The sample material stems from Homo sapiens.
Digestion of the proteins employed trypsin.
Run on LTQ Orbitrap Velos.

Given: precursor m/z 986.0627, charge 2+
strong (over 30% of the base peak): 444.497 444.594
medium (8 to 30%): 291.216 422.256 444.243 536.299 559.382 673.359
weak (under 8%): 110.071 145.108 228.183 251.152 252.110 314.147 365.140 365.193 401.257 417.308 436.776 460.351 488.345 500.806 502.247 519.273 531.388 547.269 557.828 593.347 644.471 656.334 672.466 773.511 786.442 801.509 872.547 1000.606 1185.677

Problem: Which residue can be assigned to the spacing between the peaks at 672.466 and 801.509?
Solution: Between the peaks lies a gap of 129.043, matching glutamate (E), for which the residue mass is 129.043.

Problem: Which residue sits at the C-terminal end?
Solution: Lysine (K)

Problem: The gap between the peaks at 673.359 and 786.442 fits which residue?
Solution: A difference of 113.083 is observed; it matches leucine or isoleucine (L/I), residue mass 113.084.

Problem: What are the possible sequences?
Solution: (+144.10)-K(+144.10)AALEAQNALHNMK(+144.10)
Chance of being right: 99%
Alternative assignments: none

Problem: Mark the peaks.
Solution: 291.216 y1, 422.256 y2, 536.299 y3, 673.359 y4, 786.442 y5, 417.308 b1, 488.345 b2, 559.382 b3, 672.466 b4, 801.509 b5, 872.547 b6, 1000.606 b7, 500.806 b7++, 557.828 b8++, 1185.677 b9, 593.347 b9++, 519.273 y3-NH3, 656.334 y4-NH3, 460.351 a2, 531.388 a3, 644.471 a4, 773.511 a5, 251.152 LH internal, 252.110 HN internal, 314.147 AQN internal, 365.193 LHN internal, 110.071 H immonium, 145.108 intact tag

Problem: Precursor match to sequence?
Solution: Calculation gives m/z 986.0621, hence an error of +0.6 ppm.